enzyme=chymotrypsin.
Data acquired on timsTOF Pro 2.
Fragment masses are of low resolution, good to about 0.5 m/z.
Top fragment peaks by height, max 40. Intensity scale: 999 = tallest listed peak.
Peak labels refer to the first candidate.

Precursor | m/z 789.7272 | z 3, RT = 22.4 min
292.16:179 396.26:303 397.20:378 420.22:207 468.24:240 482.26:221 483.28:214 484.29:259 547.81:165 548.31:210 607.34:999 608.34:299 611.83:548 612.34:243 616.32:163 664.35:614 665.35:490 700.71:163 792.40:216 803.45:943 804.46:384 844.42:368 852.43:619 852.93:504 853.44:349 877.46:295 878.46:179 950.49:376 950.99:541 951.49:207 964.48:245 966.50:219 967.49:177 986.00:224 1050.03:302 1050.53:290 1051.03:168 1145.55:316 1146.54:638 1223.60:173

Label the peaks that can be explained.
397.20  y3 +QSY
468.24  y4 +A
664.35  y6 +PV
792.40  y7 +Q
1145.55  y10 +PQQ
607.34  b6
803.45  b8 +PV
966.50  b9 +Y
547.81  b10 2+ +Q
611.83  b11 2+ +Q
852.43  b15 2+
950.99  b17 2+ +PV
986.00  b18 2+ +A
1050.03  b19 2+ +Q
608.34  b6 iso1
804.46  b8 iso1

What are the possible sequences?
  HIPTSAPVYQQPQQQPVAQSY | 99%

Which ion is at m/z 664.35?
Ion y6 is the peak at m/z 664.35: the last 6 residues (PVAQSY), charge 1+.

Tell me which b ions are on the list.
b6, b8, b9, b10, b11, b15, b17, b18 and b19.

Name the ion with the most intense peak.
That peak, m/z 607.34, is b6: the first 6 residues (HIPTSA), charge 1+.